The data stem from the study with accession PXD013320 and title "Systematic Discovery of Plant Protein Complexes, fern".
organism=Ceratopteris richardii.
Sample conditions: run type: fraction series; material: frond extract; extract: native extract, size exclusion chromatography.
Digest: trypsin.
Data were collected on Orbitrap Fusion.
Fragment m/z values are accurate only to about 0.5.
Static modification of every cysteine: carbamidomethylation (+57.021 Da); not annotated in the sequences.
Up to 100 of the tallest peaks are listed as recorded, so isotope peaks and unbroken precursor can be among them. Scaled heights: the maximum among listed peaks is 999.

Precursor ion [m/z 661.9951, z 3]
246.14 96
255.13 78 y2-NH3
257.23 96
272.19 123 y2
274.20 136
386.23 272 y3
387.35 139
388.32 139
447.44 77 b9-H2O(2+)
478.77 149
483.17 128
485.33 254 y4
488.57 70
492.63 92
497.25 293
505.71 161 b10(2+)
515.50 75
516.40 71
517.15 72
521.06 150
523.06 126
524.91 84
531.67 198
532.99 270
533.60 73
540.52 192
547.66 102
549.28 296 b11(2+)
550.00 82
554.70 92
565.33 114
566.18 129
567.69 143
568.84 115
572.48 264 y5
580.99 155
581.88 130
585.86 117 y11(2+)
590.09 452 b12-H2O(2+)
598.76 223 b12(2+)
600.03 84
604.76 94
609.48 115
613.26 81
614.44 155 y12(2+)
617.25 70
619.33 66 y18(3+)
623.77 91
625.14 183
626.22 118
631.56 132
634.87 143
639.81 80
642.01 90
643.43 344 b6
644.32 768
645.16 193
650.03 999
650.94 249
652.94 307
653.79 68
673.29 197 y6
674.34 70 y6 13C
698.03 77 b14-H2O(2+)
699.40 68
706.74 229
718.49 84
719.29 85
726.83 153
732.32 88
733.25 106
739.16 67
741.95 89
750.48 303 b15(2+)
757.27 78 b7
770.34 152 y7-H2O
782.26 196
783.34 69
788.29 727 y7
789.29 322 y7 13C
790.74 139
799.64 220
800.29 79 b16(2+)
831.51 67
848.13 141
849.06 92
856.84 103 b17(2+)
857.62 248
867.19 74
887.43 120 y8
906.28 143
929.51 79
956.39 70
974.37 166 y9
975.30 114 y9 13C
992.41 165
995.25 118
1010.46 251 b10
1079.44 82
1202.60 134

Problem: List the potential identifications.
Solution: EANKAENGPVSVDTSVNPR (99%)

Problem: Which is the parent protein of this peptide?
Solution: Aminotransferase class I/classII large domain-containing protein (KP509_10G015900, A0A8T2TWG8), residues 67 to 85.

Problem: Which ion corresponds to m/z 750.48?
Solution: m/z 750.48 = b15(2+); the first 15 residues (EANKAENGPVSVDTS), charge 2+.